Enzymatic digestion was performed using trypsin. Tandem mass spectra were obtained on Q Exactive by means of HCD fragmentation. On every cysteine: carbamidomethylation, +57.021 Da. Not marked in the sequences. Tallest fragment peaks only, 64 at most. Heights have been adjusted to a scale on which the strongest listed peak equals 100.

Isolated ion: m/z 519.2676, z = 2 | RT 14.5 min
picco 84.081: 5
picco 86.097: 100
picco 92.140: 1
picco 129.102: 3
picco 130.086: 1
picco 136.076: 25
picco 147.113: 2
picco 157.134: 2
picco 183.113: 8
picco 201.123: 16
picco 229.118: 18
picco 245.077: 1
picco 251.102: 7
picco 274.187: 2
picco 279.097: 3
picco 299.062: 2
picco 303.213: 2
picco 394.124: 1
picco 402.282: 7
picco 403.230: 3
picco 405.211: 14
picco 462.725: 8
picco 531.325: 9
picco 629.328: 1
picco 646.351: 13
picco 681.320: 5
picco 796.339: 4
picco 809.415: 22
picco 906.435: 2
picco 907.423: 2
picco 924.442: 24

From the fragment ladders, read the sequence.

A precursor at m/z 519.2676 with charge 2+ means a neutral mass of 1036.521 Da.

For the y series, read from the C-terminus and start from water plus a proton (19.018):
y1 147.113: +128.095 = K
y2 303.213: +156.100 = R
y3 402.282: +99.069 = V
y4 531.325: +129.043 = E
y5 646.351: +115.026 = D
y6 809.415: +163.064 = Y
y7 924.442: +115.027 = D
Between the last y ion and the whole peptide (MH+): 113.09 = L/I

The sequence assigned to this spectrum is IDYDEVRK, and its computed mass is 1036.519 Da. These steps cannot tell L from I.

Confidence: 99%
Fragment matches:
immonium L/I 86.097
immonium Y 136.076
y7+ 924.442
y6+ 809.415
b2+ 229.118
a2+ 201.123
y6++ 405.211
y5+ 646.351
y4+ 531.325
y7++ 462.725
y3+ 402.282
int DY-CO 251.102
immonium K-NH3 84.081
y1-H2O+ 129.102
int DY 279.097
y2+ 303.213
y1+ 147.113
y7-H2O+ 906.435
y7-NH3+ 907.423
y1-NH3+ 130.086
y5-NH3+ 629.328
int DE 245.077
int DYD 394.124